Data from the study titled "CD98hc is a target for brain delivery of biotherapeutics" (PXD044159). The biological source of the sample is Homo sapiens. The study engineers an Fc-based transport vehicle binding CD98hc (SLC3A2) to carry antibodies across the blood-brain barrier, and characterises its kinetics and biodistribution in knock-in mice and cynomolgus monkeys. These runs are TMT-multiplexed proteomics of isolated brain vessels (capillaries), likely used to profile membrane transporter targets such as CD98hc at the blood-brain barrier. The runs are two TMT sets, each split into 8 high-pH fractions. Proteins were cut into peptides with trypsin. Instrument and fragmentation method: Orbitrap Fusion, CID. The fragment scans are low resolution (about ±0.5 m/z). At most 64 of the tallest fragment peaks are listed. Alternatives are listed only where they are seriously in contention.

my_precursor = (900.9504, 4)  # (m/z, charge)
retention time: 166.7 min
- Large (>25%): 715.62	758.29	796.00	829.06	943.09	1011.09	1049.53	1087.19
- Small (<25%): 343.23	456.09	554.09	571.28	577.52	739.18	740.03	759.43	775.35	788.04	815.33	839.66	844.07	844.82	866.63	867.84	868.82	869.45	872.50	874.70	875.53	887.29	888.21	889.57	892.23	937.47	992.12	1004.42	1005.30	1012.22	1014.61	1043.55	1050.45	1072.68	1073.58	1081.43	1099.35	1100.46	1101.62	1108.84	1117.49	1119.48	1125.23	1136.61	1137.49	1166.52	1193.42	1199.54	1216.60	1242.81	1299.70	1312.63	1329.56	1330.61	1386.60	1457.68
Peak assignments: 1072.68 = y18^2 | 715.62 = y18^3 | 739.18 = y19^3 | 796.00 = y21^3 | 1242.81 = y22^2 | 829.06 = y22^3 | 866.63 = y23^3 | 943.09 = y25^3 | 992.12 = y26^3 | 1011.09 = y27^3 | 1049.53 = y28^3 | 1087.19 = y29^3 | 1125.23 = y30^3 | 343.23 = b3 | 456.09 = b4 | 571.28 = b5 | 775.35 = b7 | 1004.42 = b9 | 1117.49 = b10 | 1216.60 = b11 | 1329.56 = b12 | 1386.60 = b13 | 1457.68 = b14 | 1100.46 = b10-17 | 1199.54 = b11-17 | 1312.63 = b12-17 | 758.29 = y20^3 or b7-17 | 1043.55 = y28-18^3 or y28-17^3 | 1101.62 = b10-17 isotope | 1330.61 = b12 isotope
Ranking:
1. DLNLDGFNDIVIGAPLEDDHGGAVYIYHGSGK(tmt), 90%
Modifications: a TMT 6/10/11-plex tag on K32
Calculated monoisotopic mass: 3599.7735 Da
Precursor error: -0.3 ppm
Explained intensity: 79%
Cleavages seen: 12 of 31
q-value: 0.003
From protein: Integrin alpha-1 (ITGA1, P56199)
Species: Homo sapiens
Residues the ladder does not order: D1-L2, N8-D9, P15-K32